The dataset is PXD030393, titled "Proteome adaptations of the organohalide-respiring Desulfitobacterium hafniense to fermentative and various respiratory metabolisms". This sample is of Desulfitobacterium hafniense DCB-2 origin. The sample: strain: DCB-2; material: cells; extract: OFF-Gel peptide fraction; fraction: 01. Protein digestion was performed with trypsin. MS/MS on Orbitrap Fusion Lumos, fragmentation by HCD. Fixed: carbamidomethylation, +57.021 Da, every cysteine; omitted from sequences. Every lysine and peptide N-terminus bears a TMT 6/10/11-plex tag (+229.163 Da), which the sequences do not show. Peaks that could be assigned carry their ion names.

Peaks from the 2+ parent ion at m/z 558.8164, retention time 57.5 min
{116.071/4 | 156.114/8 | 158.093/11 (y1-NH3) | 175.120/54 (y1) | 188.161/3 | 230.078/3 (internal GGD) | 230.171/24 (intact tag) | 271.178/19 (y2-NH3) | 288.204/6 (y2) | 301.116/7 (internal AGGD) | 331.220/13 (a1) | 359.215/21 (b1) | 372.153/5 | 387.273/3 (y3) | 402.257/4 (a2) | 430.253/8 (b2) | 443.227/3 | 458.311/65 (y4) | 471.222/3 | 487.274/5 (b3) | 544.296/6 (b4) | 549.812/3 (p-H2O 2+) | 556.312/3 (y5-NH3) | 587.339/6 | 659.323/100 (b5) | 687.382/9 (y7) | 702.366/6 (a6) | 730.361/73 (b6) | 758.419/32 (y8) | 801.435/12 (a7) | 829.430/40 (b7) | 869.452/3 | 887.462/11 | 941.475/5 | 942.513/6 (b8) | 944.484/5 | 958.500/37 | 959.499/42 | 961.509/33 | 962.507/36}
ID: EAGGDAVLR [confident, 99%]
Monoisotopic mass: 1115.6138 Da; Mass error: +4.0 ppm; Matched intensity: 72%; Organism: Desulfitobacterium hafniense; Precursor neutral mass: 1115.618 Da; Stretches of unproven order: none